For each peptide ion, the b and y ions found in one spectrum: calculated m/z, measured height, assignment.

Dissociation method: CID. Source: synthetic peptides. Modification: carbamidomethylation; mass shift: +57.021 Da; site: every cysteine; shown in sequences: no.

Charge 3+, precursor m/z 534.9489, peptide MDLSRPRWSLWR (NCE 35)
175.119:29 y(1)
247.075:21 b(2)
360.159:14 b(3)
361.198:7 y(2)
428.727:43 b(7)++
447.191:50 b(4)
474.282:7 y(3)
500.777:100 y(7)++
521.766:21 b(8)++
561.314:14 y(4)
565.282:7 b(9)++
603.292:21 b(5)
621.824:21 b(10)++
622.344:21 y(9)++
678.886:21 y(10)++
714.864:86 b(11)++
736.399:21 y(11)++
747.394:36 y(5)

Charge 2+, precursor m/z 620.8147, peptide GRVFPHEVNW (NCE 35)
205.097:2 y(1)
214.130:2 b(2)
319.140:9 y(2)
342.659:2 y(5)++
347.693:3 b(6)++
412.214:18 b(7)++
418.208:3 y(3)
460.267:18 b(4)
461.748:17 b(8)++
518.770:100 b(9)++
547.251:3 y(4)
557.319:2 b(5)
684.310:2 y(5)
694.378:11 b(6)
781.363:13 y(6)
823.421:14 b(7)
922.489:21 b(8)
1036.532:2 b(9)

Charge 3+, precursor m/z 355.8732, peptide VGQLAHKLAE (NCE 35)
148.060:1 y(1)
157.097:3 b(2)
299.171:3 y(5)++
334.690:1 y(6)++
391.232:3 y(7)++
455.261:15 y(8)++
459.780:1 b(9)++
460.277:3 y(4)
469.277:1 b(5)
483.772:100 y(9)++
597.336:2 y(5)
668.373:2 y(6)

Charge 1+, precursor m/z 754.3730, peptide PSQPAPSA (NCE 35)
274.140:45 y(3)
313.151:25 b(3)
345.177:3 y(4)
410.203:4 b(4)
442.230:100 y(5)
481.241:67 b(5)
570.288:11 y(6)
578.293:4 b(6)
657.320:2 y(7)
665.325:15 b(7)

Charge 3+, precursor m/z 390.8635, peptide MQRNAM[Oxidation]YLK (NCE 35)
147.113:4 y(1)
260.197:8 y(2)
265.629:3 b(4)++
285.651:3 y(4)++
301.147:4 b(5)++
321.170:8 y(5)++
374.665:54 b(6)++
378.191:4 y(6)++
416.207:1 b(3)
423.260:13 y(3)
456.197:58 b(7)++
512.739:17 b(8)++
520.271:100 y(8)++
530.250:13 b(4)
570.296:8 y(4)
601.287:1 b(5)
641.333:2 y(5)
911.477:1 y(7)

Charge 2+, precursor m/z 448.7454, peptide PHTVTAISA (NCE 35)
177.087:49 y(2)
235.119:2 b(2)
290.171:10 y(3)
336.167:1 b(3)
361.208:23 y(4)
404.222:100 b(8)++
435.235:6 b(4)
462.256:4 y(5)
536.283:5 b(5)
561.324:2 y(6)
607.320:22 b(6)
720.404:99 b(7)
807.436:4 b(8)

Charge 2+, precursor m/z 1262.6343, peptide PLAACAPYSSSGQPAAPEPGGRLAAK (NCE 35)
402.271:1 y(4)
513.249:5 b(5)
558.372:2 y(5)
584.286:13 b(6)
615.394:2 y(6)
672.415:2 y(7)
681.339:2 b(7)
681.878:1 y(14)++
753.905:1 y(16)++
769.468:71 y(8)
840.937:1 y(18)++
844.402:5 b(8)
898.510:4 y(9)
922.469:1 y(19)++
931.434:6 b(9)
970.995:13 y(20)++
995.563:100 y(10)
1006.513:12 y(21)++
1018.466:5 b(10)
1062.002:3 b(22)++
1066.600:31 y(11)
1086.529:11 y(22)++
1105.498:4 b(11)
1118.544:3 b(23)++
1122.047:19 y(23)++
1137.637:5 y(12)
1154.063:4 b(24)++
1157.566:20 y(24)++
1162.520:3 b(12)
1189.582:10 b(25)++
1214.108:5 y(25)++
1234.690:95 y(13)
1290.578:20 b(13)
1362.749:5 y(14)
1387.631:2 b(14)
1419.770:14 y(15)
1458.668:10 b(15)
1506.802:12 y(16)
1529.705:26 b(16)
1593.834:14 y(17)
1680.866:15 y(18)
1755.801:20 b(18)
1843.930:3 y(19)
1940.982:48 y(20)

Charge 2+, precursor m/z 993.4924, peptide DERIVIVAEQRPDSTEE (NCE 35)
401.178:2 b(3)
613.330:1 b(5)
655.365:2 b(11)++
677.262:4 y(6)
703.891:19 b(12)++
726.414:2 b(6)
761.405:37 b(13)++
804.921:2 b(14)++
825.483:3 b(7)
833.364:2 y(7)
855.444:3 b(15)++
871.458:18 y(15)++
896.520:3 b(8)
919.966:12 b(16)++
935.979:100 y(16)++
961.422:20 y(8)
1025.563:11 b(9)
1090.465:1 y(9)
1153.621:1 b(10)
1161.502:4 y(10)
1260.570:3 y(11)
1309.722:1 b(11)
1373.654:2 y(12)
1472.723:2 y(13)
1585.807:2 y(14)

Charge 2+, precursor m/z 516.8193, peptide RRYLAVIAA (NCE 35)
161.092:5 y(2)
274.176:3 y(3)
295.182:2 b(4)++
313.210:5 b(2)
330.701:14 b(5)++
373.245:2 y(4)
380.235:54 b(6)++
436.777:96 b(7)++
438.769:3 y(8)++
444.282:8 y(5)
472.295:100 b(8)++
476.273:4 b(3)
589.357:4 b(4)
660.394:5 b(5)
759.462:19 b(6)
872.547:8 b(7)
876.530:2 y(8)

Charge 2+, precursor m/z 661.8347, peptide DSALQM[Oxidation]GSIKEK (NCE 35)
274.103:20 b(3)
276.155:17 y(2)
387.187:17 b(4)
404.250:23 y(3)
468.745:10 y(8)++
515.246:13 b(5)
517.334:13 y(4)
525.287:33 y(9)++
560.805:40 y(10)++
604.366:100 y(5)
806.335:3 b(8)
808.423:40 y(7)
919.419:37 b(9)
936.482:33 y(8)
1049.566:10 y(9)
1176.557:17 b(11)

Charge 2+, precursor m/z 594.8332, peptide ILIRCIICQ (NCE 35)
227.175:6 b(2)
307.107:56 y(2)
340.259:1 b(3)
420.191:20 y(3)
441.783:2 b(7)++
481.749:4 y(7)++
496.361:10 b(4)
521.799:10 b(8)++
533.275:1 y(4)
538.291:2 y(8)++
656.391:3 b(5)
693.306:7 y(5)
769.475:35 b(6)
849.407:8 y(6)
882.559:100 b(7)
962.491:12 y(7)
1042.590:29 b(8)

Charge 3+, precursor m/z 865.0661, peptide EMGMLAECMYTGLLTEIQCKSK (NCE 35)
449.152:1 b(4)
562.236:2 b(5)
633.273:2 b(6)
689.374:2 y(12)++
762.316:4 b(7)
763.413:2 y(6)
770.906:3 y(13)++
836.426:9 y(14)++
916.441:26 y(15)++
922.347:1 b(8)
980.962:60 y(16)++
1016.481:100 y(17)++
1073.023:54 y(18)++
1106.587:1 y(9)
1138.543:3 y(19)++
1167.054:23 y(20)++